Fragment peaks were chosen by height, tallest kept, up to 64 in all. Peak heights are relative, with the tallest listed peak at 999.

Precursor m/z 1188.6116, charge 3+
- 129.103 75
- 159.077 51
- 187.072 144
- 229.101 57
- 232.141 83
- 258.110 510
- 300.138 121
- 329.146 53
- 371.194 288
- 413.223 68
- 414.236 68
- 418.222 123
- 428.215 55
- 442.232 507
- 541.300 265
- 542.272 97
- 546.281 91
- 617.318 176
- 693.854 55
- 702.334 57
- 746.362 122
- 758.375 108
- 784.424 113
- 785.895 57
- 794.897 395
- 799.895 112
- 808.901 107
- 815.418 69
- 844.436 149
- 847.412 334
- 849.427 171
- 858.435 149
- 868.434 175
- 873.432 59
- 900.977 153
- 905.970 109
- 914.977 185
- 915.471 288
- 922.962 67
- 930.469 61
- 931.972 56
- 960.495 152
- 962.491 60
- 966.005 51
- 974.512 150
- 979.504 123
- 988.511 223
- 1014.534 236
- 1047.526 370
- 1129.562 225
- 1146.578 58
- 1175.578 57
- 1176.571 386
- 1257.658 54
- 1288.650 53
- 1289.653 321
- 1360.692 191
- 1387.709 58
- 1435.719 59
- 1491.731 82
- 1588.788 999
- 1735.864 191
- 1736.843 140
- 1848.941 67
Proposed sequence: DAALAVKDMVDKEETVLFPMALESLTEAQWGR (0.99)
Formula: C157H251N39O51S2
Theoretical neutral mass: 3562.7688 Da
Precursor mass error: +12.4 ppm
Backbone bonds with an ion: 28 of 31
Protein: Sensory box protein (DVU_2590, Q728L3)
Taxon: Nitratidesulfovibrio vulgaris
Neutral mass: 3562.813 Da
Residues whose order the peaks leave open: D1-A2, K7-D8, G31-R32
Assignments:
- 129.103 75 (?)
- 159.077 51 (a2)
- 187.072 144 (b2)
- 229.101 57 (int PM)
- 232.141 83 (y2)
- 258.110 510 (b3)
- 300.138 121 (int PMA)
- 329.146 53 (int EAQ)
- 371.194 288 (b4)
- 413.223 68 (int PMAL)
- 414.236 68 (a5)
- 418.222 123 (y3)
- 428.215 55 (?)
- 442.232 507 (b5)
- 541.300 265 (b6)
- 542.272 97 (?)
- 546.281 91 (y4)
- 617.318 176 (y5)
- 693.854 55 (b13++)
- 702.334 57 (?)
- 746.362 122 (y6)
- 758.375 108 (b14++)
- 784.424 113 (b8)
- 785.895 57 (y14-H2O++)
- 794.897 395 (y14++)
- 799.895 112 (b15-H2O++)
- 808.901 107 (b15++)
- 815.418 69 (?)
- 844.436 149 (?)
- 847.412 334 (y7)
- 849.427 171 (b16-H2O++)
- 858.435 149 (b16++)
- 868.434 175 (y15++)
- 873.432 59 (?)
- 900.977 153 (?)
- 905.970 109 (b17-H2O++)
- 914.977 185 (b17++)
- 915.471 288 (b9)
- 922.962 67 (?)
- 930.469 61 (?)
- 931.972 56 (?)
- 960.495 152 (y8)
- 962.491 60 (?)
- 966.005 51 (?)
- 974.512 150 (y17++)
- 979.504 123 (b18-H2O++)
- 988.511 223 (b18++)
- 1014.534 236 (b10)
- 1047.526 370 (y9)
- 1129.562 225 (b11)
- 1146.578 58 (?)
- 1175.578 57 (?)
- 1176.571 386 (y10)
- 1257.658 54 (b12)
- 1288.650 53 (?)
- 1289.653 321 (y11)
- 1360.692 191 (y12)
- 1387.709 58 (?)
- 1435.719 59 (?)
- 1491.731 82 (y13)
- 1588.788 999 (y14)
- 1735.864 191 (y15)
- 1736.843 140 (?)
- 1848.941 67 (y16)

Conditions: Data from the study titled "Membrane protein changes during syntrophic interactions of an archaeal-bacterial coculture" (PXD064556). Species in the dataset: Nitratidesulfovibrio vulgaris str. Hildenborough and Methanococcus maripaludis S2. The sample: material: whole cells; medium: CCMA medium, anaerobic, 37 °C; time: stationary phase. Digest: trypsin. MS instrument: Orbitrap Exploris 480 | fragmentation: HCD.